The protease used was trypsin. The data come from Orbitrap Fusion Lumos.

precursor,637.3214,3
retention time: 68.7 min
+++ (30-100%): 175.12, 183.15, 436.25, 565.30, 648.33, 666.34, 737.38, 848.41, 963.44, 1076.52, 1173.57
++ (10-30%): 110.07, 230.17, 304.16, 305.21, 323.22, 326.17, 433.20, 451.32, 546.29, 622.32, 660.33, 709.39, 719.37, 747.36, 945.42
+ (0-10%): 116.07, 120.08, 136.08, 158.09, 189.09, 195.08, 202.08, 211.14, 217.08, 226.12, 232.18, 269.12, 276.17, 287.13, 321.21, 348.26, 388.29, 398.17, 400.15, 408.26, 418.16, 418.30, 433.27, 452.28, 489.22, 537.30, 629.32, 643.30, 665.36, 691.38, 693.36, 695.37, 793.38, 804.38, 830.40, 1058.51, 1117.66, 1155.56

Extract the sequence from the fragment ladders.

Precursor m/z 637.3214 at 3+ works out to 1908.942 Da neutral mass.

y ladder as read from the C-terminus, with water plus a proton (19.018) as the base:
y1 175.12: +156.10 = R
y2 304.16: +129.04 = E
y3 433.20: +129.04 = E
y4 546.29: +113.09 = L/I
y5 660.33: +114.04 = N
y6 747.36: +87.03 = S
y7 848.41: +101.05 = T
y8 963.44: +115.03 = D
y9 1076.52: +113.08 = L/I
y10 1173.57: +97.05 = P
Subtracting the last y ion from MH+: 736.38 = a gap that this step does not resolve

Here is the b series, read from the N-terminus and starting from a proton (1.007):
b1 436.25: +435.24 = M with the terminal +304.21
b2 565.30: +129.05 = E
b3 666.34: +101.04 = T
b4 737.38: +71.04 = A

So the match is [+304.2071]-METAPIDTSNIEER, and its mass works out to 1908.942 Da. Telling L from I takes more than these masses.

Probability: 99%
Ions assigned: [(175.12, "y1"), (304.16, "y2"), (433.20, "y3"), (546.29, "y4"), (660.33, "y5"), (747.36, "y6"), (848.41, "y7"), (963.44, "y8"), (1076.52, "y9"), (1173.57, "y10"), (436.25, "b1"), (565.30, "b2"), (666.34, "b3"), (737.38, "b4"), (158.09, "y1-NH3"), (287.13, "y2-NH3"), (643.30, "y5-NH3"), (830.40, "y7-H2O"), (945.42, "y8-H2O"), (1058.51, "y9-H2O"), (1155.56, "y10-H2O"), (648.33, "b3-H2O"), (719.37, "b4-H2O"), (408.26, "a1"), (537.30, "a2"), (709.39, "a4"), (183.15, "internal-PI-CO"), (189.09, "internal-TS"), (202.08, "internal-SN"), (211.14, "internal-PI"), (217.08, "internal-DT"), (326.17, "internal-PID"), (418.16, "internal-DTSN"), (305.21, "whole tag")]